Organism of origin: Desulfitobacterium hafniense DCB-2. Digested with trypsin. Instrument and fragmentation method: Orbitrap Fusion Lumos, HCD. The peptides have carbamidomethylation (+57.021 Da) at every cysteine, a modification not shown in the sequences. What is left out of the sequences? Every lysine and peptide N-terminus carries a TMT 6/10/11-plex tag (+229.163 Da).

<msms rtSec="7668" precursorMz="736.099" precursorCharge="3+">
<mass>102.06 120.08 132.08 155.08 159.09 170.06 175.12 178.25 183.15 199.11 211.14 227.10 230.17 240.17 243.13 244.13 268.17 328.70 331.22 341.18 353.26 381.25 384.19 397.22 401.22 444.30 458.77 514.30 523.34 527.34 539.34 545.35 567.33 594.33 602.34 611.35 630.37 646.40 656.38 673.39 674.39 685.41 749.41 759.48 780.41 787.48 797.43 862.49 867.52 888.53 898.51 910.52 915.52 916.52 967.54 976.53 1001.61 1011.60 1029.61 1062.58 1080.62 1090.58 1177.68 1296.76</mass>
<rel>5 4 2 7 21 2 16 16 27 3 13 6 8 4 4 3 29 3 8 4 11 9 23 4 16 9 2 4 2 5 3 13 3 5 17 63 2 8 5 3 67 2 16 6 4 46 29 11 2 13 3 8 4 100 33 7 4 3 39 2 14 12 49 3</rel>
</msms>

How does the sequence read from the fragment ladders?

Precursor neutral mass is 2205.275 Da (m/z 736.099, charge state 3+).

For the y series, read from the C-terminus and start from water plus a proton (19.018):
y1 175.12: +156.10 = R
y3 401.22: +226.10 = a gap, perhaps E + P
y4 514.30: +113.08 = L/I
y5 611.35: +97.05 = P
y6 797.43: +186.08 = W
y7 910.52: +113.09 = L/I
y8 967.54: +57.02 = G
y9 1080.62: +113.08 = L/I
y10 1177.68: +97.06 = P
What remains between the final y ion and the whole peptide (MH+)? 1028.60 = a gap (residues unknown)

Take a proton (1.007) as the start and read the b series from the N-terminus:
b1 331.22: +330.21 = T with the terminal +229.16
b2 444.30: +113.08 = L/I
b3 545.35: +101.05 = T
b4 674.39: +129.04 = E
b5 787.48: +113.09 = L/I
b6 916.52: +129.04 = E
b7 1029.61: +113.09 = L/I
b? 1296.76: +267.15 = a gap (residues unknown)

Sequence with mass gaps: TLTELELPLGLWPL[gap 226.10]R. L stands for leucine or isoleucine, which have the same mass.

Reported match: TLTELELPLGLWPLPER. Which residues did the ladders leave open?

PE accounts for the 226.10 gap (calc. 226.095).
Its calculated mass is 2205.261 Da, and the precursor gives 2205.275.

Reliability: 0.99
Annotation:
102.06 → Imm-E
159.09 → Imm-W
175.12 → y1+
183.15 → internal LP-CO
199.11 → internal PE-CO
211.14 → internal LP
227.10 → internal PE
230.17 → tag ion
243.13 → internal EL
268.17 → internal PLG
331.22 → b1+
381.25 → internal LPLG
384.19 → y3-NH3+
397.22 → internal LWP
401.22 → y3+
444.30 → b2+
514.30 → y4+
527.34 → b3-H2O+
545.35 → b3+
567.33 → internal PLGLW
594.33 → y5-NH3+
611.35 → y5+
646.40 → a4+
656.38 → b4-H2O+
674.39 → b4+
759.48 → a5+
780.41 → y6-NH3+
787.48 → b5+
797.43 → y6+
888.53 → a6+
898.51 → b6-H2O+
910.52 → y7+
916.52 → b6+
967.54 → y8+
1001.61 → a7+
1011.60 → b7-H2O+
1029.61 → b7+
1080.62 → y9+
1177.68 → y10+
1296.76 → b10+